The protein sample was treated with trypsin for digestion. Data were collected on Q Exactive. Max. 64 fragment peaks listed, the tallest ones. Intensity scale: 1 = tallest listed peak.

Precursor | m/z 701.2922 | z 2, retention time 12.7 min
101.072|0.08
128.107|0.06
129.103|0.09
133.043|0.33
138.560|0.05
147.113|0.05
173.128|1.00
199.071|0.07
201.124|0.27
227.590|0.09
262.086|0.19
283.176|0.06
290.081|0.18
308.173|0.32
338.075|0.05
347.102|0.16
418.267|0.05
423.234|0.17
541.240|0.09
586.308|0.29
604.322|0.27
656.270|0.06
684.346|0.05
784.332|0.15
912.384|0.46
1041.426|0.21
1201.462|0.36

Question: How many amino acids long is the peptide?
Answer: Its length is 12 residues.

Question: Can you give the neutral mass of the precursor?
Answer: A neutral mass of 1400.570 Da follows from (m/z − 1.00728) × 2.

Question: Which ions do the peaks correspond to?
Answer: y1 = 147.113; y4 = 541.240; y5 = 656.270; y6 = 784.332; y8 = 912.384; y9 = 1041.426; y10 = 1201.462; b2 = 201.124; y1-H2O = 129.103; a2 = 173.128; internal-C[Carbamidomethyl]E-CO = 262.086; internal-C[Carbamidomethyl]E = 290.081; internal-C[Carbamidomethyl]EG = 347.102; Imm-Q = 101.072; Imm-C(cam) = 133.043

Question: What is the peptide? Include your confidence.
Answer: {"TVC[Carbamidomethyl]EGAQDC[Carbamidomethyl]SFK": "almost certain"}

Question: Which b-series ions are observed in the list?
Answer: b2.

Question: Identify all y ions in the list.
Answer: y1, y4, y5, y6, y8, y9 and y10.

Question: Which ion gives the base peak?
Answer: Peak m/z 173.128 -> a2: the first 2 residues (TV), charge 1+, minus CO.

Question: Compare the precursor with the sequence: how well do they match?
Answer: Calc. m/z 701.2923, error -0.1 ppm.